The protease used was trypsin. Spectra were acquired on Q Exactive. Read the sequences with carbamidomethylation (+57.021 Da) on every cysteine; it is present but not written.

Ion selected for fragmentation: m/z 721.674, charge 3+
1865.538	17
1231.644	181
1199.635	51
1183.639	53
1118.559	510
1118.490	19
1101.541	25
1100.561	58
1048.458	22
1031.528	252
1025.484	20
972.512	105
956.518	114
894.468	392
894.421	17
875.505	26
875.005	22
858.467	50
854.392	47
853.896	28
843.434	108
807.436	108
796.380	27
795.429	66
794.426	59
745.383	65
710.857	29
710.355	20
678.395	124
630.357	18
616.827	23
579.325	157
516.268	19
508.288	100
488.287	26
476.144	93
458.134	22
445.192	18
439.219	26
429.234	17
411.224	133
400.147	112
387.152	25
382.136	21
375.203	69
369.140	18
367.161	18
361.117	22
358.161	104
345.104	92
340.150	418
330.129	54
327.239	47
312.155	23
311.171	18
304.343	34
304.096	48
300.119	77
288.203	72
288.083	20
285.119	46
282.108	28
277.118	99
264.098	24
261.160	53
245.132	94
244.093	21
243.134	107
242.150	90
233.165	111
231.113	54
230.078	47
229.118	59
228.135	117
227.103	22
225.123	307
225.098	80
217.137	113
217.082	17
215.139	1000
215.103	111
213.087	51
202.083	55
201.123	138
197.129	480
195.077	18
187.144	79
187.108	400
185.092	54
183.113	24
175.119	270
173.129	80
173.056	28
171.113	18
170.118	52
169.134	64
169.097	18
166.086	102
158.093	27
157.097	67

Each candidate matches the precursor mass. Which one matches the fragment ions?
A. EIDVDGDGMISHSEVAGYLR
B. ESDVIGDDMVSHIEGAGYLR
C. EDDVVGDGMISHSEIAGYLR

The answer is A, EIDVDGDGMISHSEVAGYLR.

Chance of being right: 0.99
Matched peaks: 158.093 is y1-NH3; 171.113 is int. VA; 173.056 is int. DG; 173.129 is int. IS-CO; 175.119 is y1; 183.113 is int. IS-H2O; 187.108 is int. DV-CO; 201.123 is int. IS; 215.103 is int. DV; 215.139 is a2; 217.082 is int. SE; 217.137 is int. MI-CO; 225.098 is int. SH; 225.123 is b2-H2O; 228.135 is int. VAG; 229.118 is int. ID; 230.078 is int. GDG; 243.134 is b2; 245.132 is int. MI; 288.083 is int. DGD; 288.203 is y2; 304.096 is int. DGM; 330.129 is int. DVD; 340.150 is b3-H2O; 345.104 is int. DGDG; 358.161 is b3; 361.117 is int. GDGM; 387.152 is int. DVDG; 439.219 is b4-H2O; 508.288 is y4; 516.268 is y9^2+; 579.325 is y5; 678.395 is y6; 710.355 is y13^2+; 710.857 is y13^2+ isotope; 796.380 is y15^2+; 807.436 is y7; 853.896 is y16^2+; 854.392 is y16^2+ isotope; 894.421 is y17-H2O^2+; 894.468 is y8; 1031.528 is y9; 1101.541 is y10-NH3; 1118.559 is y10; 1231.644 is y11